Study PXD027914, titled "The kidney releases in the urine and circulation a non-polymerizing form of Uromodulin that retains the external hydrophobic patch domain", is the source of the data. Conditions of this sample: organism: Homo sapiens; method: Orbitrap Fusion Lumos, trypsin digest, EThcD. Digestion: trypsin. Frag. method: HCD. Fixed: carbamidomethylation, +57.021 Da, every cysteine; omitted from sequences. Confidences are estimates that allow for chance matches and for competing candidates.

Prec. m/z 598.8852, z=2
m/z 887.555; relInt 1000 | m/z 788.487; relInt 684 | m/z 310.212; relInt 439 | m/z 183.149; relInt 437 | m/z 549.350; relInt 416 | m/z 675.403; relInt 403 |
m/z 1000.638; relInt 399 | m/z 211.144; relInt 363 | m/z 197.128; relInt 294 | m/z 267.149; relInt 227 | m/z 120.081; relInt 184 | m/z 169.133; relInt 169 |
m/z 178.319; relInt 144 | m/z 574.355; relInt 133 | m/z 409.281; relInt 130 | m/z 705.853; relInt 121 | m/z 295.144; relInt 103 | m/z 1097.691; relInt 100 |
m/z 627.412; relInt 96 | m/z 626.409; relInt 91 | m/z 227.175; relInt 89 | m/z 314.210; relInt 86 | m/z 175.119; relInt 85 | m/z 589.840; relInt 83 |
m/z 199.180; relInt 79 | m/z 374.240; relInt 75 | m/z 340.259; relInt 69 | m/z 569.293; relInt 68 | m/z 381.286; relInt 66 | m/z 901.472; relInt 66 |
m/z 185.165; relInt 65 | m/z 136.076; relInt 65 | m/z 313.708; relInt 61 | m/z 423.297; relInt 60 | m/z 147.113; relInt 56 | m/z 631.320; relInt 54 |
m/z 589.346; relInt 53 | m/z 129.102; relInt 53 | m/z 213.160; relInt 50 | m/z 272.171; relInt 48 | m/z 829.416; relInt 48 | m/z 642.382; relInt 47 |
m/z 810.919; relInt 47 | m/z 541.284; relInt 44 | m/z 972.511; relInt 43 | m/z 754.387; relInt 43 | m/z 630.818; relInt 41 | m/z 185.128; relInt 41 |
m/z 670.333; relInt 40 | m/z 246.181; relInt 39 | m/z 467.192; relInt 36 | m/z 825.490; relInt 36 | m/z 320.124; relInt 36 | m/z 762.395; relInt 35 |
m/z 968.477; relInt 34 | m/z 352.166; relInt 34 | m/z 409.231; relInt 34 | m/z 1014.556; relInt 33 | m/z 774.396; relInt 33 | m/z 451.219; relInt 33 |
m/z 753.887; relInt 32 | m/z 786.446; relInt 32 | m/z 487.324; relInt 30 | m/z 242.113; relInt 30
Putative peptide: VPIVITSLGAVK - secure, 99%
Modifications: none
Residues the ladder does not order: G9-A10
Labelled peaks:
m/z 147.11: y1
m/z 246.18: y2
m/z 374.24: y4
m/z 487.32: y5
m/z 574.36: y6
m/z 675.40: y7
m/z 788.49: y8
m/z 887.56: y9
m/z 1000.64: y10
m/z 1097.69: y11
m/z 549.35: y11(2+)
m/z 197.13: b2
m/z 310.21: b3
m/z 409.28: b4
m/z 129.10: y1-H2O
m/z 169.13: a2
m/z 381.29: a4
m/z 183.15: int PI-CO
m/z 185.17: int IV-CO
m/z 211.14: int PI
m/z 213.16: int IV
m/z 314.21: int VIT
m/z 423.30: int PIVI